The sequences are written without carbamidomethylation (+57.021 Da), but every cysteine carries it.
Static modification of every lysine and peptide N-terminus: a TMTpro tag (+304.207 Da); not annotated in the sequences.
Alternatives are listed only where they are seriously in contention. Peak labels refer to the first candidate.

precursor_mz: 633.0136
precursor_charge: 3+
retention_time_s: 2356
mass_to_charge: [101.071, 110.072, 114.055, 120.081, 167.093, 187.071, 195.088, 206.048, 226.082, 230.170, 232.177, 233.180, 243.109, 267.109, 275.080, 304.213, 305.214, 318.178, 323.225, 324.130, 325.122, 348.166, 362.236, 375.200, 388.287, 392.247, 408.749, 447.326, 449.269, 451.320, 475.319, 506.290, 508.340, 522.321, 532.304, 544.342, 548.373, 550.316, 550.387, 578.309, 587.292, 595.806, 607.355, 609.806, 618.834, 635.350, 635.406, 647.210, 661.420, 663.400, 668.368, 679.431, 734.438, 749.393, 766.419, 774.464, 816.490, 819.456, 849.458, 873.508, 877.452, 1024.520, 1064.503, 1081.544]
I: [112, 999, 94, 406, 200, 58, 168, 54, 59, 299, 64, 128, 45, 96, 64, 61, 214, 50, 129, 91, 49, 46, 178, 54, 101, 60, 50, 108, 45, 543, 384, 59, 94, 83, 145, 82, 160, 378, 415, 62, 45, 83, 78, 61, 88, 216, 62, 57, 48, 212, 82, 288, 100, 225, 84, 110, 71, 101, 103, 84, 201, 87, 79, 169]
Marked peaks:
451.320	y1
550.387	y2
679.431	y3
816.490	y4
408.749	y4(2+)
873.508	y5
362.236	b1
475.319	b2
635.350	b3
749.393	b4
877.452	b5
1024.520	b6
1081.544	b7
609.806	b8(2+)
661.420	y3-H2O
447.326	a2
607.355	a3
849.458	a5
167.093	int. GH-CO
195.088	int. GH
243.109	int. NQ
267.109	int. HE
275.080	int. CN
324.130	int. GHE
101.071	immonium Q
110.072	immonium H
120.081	immonium F
305.214	whole tag
Proposed peptides:
  GLCNQFGHEVK - 99%
Modifications: only the fixed ones
Chemical formula: C71[13C]14H135N19[15N]4O23S
Mass error: +0.9 ppm
Share of listed intensity explained: 62%
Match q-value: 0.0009
Organism: Homo sapiens
Neutral mass: 1896.019 Da
Termini: one end was not made by the enzyme
Order not fixed by the main ion series: none

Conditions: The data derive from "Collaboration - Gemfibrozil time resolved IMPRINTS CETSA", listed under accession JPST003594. Species: Homo sapiens. Time-resolved IMPRINTS-CETSA (thermal shift proteomics) study of PC3 prostate cancer cells treated with 1 mM gemfibrozil, to find proteins whose thermal stability changes over time after treatment. DMSO control and four treatment times (30 min, 2 h, 6 h, 12 h) in three biological replicates were TMT16-multiplexed per heating temperature and fractionated before LC-MS. The sample: strain: PC3; fraction: 12. enzyme=trypsin. Tandem mass spectra were obtained on Q Exactive by means of HCD fragmentation.